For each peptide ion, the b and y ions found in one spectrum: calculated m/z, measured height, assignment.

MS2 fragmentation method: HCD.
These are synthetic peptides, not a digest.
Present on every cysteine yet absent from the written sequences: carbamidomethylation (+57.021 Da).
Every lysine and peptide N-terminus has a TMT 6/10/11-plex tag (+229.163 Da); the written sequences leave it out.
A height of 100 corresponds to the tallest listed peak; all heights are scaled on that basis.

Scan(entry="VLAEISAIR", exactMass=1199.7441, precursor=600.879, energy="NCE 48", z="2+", peakList=[(175.119, 100, "y1"), (288.203, 12, "y2"), (329.239, 67, "b1"), (359.240, 9, "y3"), (442.323, 42, "b2"), (446.272, 10, "y4"), (513.360, 45, "b3"), (559.356, 19, "y5"), (642.402, 76, "b4"), (688.399, 3, "y6"), (755.486, 14, "b5"), (759.436, 6, "y7"), (842.518, 10, "b6"), (872.520, 9, "y8"), (913.556, 1, "b7")])

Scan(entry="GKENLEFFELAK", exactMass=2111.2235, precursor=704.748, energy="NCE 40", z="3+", peakList=[(287.192, 5, "b1"), (322.728, 2, "b2²⁺"), (376.276, 41, "y1"), (387.250, 13, "b3²⁺"), (444.271, 49, "b4²⁺"), (447.313, 53, "y2"), (500.813, 25, "b5²⁺"), (556.813, 3, "y7²⁺"), (560.397, 39, "y3"), (565.335, 100, "b6²⁺"), (638.869, 42, "b7²⁺"), (644.450, 3, "b2"), (689.440, 28, "y4"), (712.403, 19, "b8²⁺"), (773.492, 4, "b3"), (776.924, 26, "b9²⁺"), (833.466, 4, "b10²⁺"), (836.508, 21, "y5"), (868.985, 1, "b11²⁺"), (887.535, 12, "b4"), (983.576, 16, "y6"), (1000.619, 6, "b5"), (1112.619, 8, "y7"), (1129.662, 14, "b6"), (1225.703, 3, "y8"), (1276.730, 5, "b7"), (1339.746, 2, "y9"), (1423.799, 2, "b8"), (1552.841, 3, "b9")])

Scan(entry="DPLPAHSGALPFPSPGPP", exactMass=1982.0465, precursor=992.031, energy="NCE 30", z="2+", peakList=[(213.123, 81, "y2"), (270.145, 49, "y3"), (345.197, 28, "b1"), (367.198, 100, "y4"), (442.250, 15, "b2"), (454.230, 16, "y5"), (538.290, 35, "b9²⁺"), (551.282, 37, "y6"), (594.832, 36, "b10²⁺"), (643.359, 16, "b11²⁺"), (716.893, 22, "b12²⁺"), (765.419, 33, "b13²⁺"), (795.404, 45, "y8"), (1075.573, 28, "b9"), (1188.657, 71, "b10"), (1285.710, 19, "b11"), (1432.779, 23, "b12"), (1529.831, 33, "b13")])

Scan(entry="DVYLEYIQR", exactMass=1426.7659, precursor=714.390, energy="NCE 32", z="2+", peakList=[(175.119, 34, "y1"), (303.178, 6, "y2"), (345.197, 39, "b1"), (444.266, 23, "b2"), (579.325, 41, "y4"), (607.329, 33, "b3"), (708.367, 14, "y5"), (720.413, 39, "b4"), (821.452, 23, "y6"), (849.456, 100, "b5"), (984.515, 43, "y7"), (1012.519, 64, "b6"), (1083.583, 47, "y8"), (1125.603, 22, "b7"), (1253.661, 12, "b8")])

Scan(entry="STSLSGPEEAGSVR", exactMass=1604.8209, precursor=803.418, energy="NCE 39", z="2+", peakList=[(175.119, 100, "y1"), (274.187, 15, "y2"), (317.202, 71, "b1"), (361.219, 7, "y3"), (418.241, 55, "y4"), (422.712, 1, "y8²⁺"), (489.278, 96, "y5"), (505.282, 86, "b3"), (594.796, 6, "y12²⁺"), (705.398, 67, "b5"), (747.363, 3, "y7"), (762.419, 66, "b6"), (844.416, 26, "y8"), (901.437, 42, "y9"), (988.469, 76, "y10"), (1101.553, 20, "y11"), (1117.557, 28, "b9"), (1188.585, 42, "y12"), (1245.616, 10, "b11"), (1289.633, 27, "y13"), (1332.648, 10, "b12"), (1431.716, 13, "b13")])

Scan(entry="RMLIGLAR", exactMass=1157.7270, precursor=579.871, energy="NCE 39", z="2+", peakList=[(175.119, 100, "y1"), (246.156, 7, "y2"), (359.240, 2, "y3"), (372.244, 3, "b4²⁺"), (386.271, 17, "b1"), (400.754, 23, "b5²⁺"), (416.262, 12, "y4"), (457.296, 11, "b6²⁺"), (517.312, 5, "b2"), (529.346, 10, "y5"), (630.396, 7, "b3"), (642.430, 10, "y6"), (743.480, 5, "b4"), (773.470, 29, "y7"), (800.501, 21, "b5"), (913.585, 12, "b6")])

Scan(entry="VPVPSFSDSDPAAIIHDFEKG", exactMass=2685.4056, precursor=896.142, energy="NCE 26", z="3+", peakList=[(329.239, 63, "b1"), (433.297, 7, "y2"), (481.251, 30, "y6²⁺"), (525.360, 27, "b3"), (537.793, 16, "y7²⁺"), (562.340, 5, "y3"), (594.335, 9, "y8²⁺"), (629.853, 7, "y9²⁺"), (709.408, 14, "y4"), (713.898, 100, "y11²⁺"), (771.412, 2, "y12²⁺"), (814.928, 12, "y13²⁺"), (824.435, 24, "y5"), (856.513, 5, "b6"), (872.441, 2, "y14²⁺"), (915.957, 2, "y15²⁺"), (931.996, 12, "b16²⁺"), (943.545, 1, "b7"), (961.494, 35, "y6"), (989.510, 9, "b17²⁺"), (1058.572, 5, "b8"), (1063.044, 3, "b18²⁺"), (1074.578, 16, "y7"), (1081.534, 13, "y18²⁺"), (1127.565, 3, "b19²⁺"), (1145.604, 2, "b9"), (1179.594, 36, "y20²⁺"), (1187.662, 5, "y8"), (1258.699, 2, "y9"), (1260.631, 34, "b10"), (1329.736, 2, "y10"), (1426.789, 4, "y11"), (1428.721, 2, "b12"), (1499.758, 3, "b13"), (1612.842, 2, "b14"), (1725.926, 3, "b15")])

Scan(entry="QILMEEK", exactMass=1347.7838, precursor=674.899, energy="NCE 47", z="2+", peakList=[(358.229, 100, "b1"), (376.276, 43, "y1"), (471.313, 41, "b2"), (505.318, 13, "y2"), (584.397, 24, "b3"), (634.361, 11, "y3"), (715.437, 6, "b4"), (765.401, 10, "y4"), (878.485, 7, "y5"), (991.570, 4, "y6")])